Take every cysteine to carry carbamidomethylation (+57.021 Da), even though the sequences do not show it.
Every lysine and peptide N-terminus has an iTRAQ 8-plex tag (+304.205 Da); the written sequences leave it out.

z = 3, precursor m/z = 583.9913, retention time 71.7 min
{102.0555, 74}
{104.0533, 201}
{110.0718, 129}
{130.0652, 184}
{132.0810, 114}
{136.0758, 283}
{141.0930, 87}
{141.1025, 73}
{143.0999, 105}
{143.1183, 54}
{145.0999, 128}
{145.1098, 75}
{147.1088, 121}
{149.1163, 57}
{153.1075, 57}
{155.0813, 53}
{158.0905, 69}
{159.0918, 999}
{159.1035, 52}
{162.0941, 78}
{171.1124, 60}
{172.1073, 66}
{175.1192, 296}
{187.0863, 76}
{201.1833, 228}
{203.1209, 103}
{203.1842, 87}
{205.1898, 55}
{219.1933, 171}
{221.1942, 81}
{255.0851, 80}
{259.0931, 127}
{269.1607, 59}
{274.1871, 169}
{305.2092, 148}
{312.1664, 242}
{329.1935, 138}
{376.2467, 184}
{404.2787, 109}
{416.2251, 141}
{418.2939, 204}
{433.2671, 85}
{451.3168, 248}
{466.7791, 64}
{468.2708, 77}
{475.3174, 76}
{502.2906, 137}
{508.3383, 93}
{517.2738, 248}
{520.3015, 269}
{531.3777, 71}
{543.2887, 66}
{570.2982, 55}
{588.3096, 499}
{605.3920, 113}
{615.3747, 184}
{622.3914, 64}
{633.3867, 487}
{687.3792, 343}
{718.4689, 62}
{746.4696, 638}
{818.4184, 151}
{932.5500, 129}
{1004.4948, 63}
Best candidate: AGSLLWMVATSPGR
How sure: 99%
Modified residues: only the fixed ones; Molecular formula: C71[13C]7H128N21[15N]O21S; Theoretical neutral mass: 1748.9550 Da; Explained intensity: 58%; Bond coverage: 12 of 13; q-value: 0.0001; Protein: SUN domain-containing protein 2 (SUN2, Q9UH99); Position in protein: 162-175
Peak identities: W immonium (159.0918); b5 (746.4696); y6 (588.3096); b4 (633.3867); y7 (687.3792); y1 (175.1192); b3 (520.3015); y5 (517.2738); y3-NH3 (312.1664); M immonium (104.0533); b1 (376.2467); b4-H2O (615.3747); y8 (818.4184); y4 (416.2251); y3 (329.1935); b3-H2O (502.2906); b6 (932.5500); a4 (605.3920); b2 (433.2671); y1-NH3 (158.0905); y9 (1004.4948); int VA (171.1124); y6-H2O (570.2982); int VA-CO (143.1183); int PG (155.0813)

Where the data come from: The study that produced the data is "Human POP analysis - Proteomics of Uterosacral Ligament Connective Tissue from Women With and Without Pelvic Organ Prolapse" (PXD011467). The sample was taken from Homo sapiens. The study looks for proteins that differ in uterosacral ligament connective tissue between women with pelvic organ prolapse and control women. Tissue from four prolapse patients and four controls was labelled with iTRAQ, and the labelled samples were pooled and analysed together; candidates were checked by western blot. Sample conditions: material: uterosacral ligament connective tissue. Peptides were generated by digestion with trypsin. Instrument used: Q Exactive.